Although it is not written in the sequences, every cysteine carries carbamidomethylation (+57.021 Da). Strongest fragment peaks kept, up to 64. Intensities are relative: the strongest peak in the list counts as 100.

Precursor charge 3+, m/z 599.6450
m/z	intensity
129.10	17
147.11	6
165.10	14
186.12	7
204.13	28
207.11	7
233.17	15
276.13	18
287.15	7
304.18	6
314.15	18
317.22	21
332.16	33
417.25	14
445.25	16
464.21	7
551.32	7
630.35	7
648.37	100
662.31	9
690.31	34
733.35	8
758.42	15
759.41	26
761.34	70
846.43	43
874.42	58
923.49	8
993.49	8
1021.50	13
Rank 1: FRCPEALFQPSFLGK, high
Modifications: only the fixed ones | Formula: C84H125N21O21S | Error: +2.9 ppm | Intensity explained: 91% | Bonds covered: 11 of 14 | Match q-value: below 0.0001 | Species: Toxoplasma gondii | Observed mass: 1795.913 Da | Order not shown by the fragments: F1-R2, P4-E5, S11-F12
Peak annotations: y1-H2O 129.10, y1 147.11, y2-H2O 186.12, y2 204.13, int FQ 276.13, b2-NH3 287.15, b2 304.18, int PSF-H2O 314.15, y3 317.22, int PSF 332.16, y12+++ 445.25, b3 464.21, y5 551.32, y6 648.37, a5 662.31, b5 690.31, a6 733.35, y7-H2O 758.42, y7-NH3 759.41, b6 761.34, a7 846.43, b7 874.42, y8 923.49, a8 993.49, b8 1021.50

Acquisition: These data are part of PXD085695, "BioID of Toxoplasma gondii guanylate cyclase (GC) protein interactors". Derived from Toxoplasma gondii RH. Sample conditions: strain: RH; material: tachyzoites (purified from human foreskin fibroblasts); treatment: biotin 160 µM; time: 18 h; medium: D10 medium on human foreskin fibroblasts; extract: streptavidin pull-down of biotinylated proteins, on-bead trypsin digest. Proteolysis was carried out with trypsin. Measured on Q Exactive.